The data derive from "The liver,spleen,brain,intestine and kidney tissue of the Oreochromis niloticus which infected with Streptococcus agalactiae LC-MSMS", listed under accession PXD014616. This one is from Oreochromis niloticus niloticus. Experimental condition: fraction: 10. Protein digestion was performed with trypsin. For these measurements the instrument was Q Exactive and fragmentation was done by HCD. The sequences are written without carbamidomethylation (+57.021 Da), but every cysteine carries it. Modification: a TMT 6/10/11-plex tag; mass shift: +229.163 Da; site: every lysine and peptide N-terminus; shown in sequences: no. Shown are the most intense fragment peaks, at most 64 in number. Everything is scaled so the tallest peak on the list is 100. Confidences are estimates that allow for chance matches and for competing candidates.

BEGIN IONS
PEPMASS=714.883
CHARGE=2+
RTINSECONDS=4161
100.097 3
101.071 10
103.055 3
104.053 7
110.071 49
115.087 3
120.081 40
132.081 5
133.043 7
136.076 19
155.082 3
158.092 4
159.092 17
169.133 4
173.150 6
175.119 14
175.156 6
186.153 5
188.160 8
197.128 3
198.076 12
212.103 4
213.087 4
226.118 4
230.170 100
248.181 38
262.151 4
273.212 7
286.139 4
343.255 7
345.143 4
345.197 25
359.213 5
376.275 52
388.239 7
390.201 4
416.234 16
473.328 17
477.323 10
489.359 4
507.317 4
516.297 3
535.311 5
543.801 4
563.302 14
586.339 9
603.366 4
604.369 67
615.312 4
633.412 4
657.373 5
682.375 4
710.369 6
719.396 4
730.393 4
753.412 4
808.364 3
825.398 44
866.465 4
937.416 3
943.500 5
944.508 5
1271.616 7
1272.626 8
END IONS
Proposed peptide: DAFFDPMK (prob. 99%)
Modified residues: only the fixed ones
Bonds covered: 7 of 7
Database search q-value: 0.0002
Organism: Oreochromis niloticus
Peaks accounted for: 230.170 tag ion, 604.369 y3, 376.275 y1, 825.398 b5, 120.081 imm F, 345.197 b1, 416.234 b2, 563.302 b3, 388.239 a2, 104.053 imm M, 710.369 b4, 535.311 a3, 507.317 y2, 719.396 y4, 682.375 a4, 866.465 y5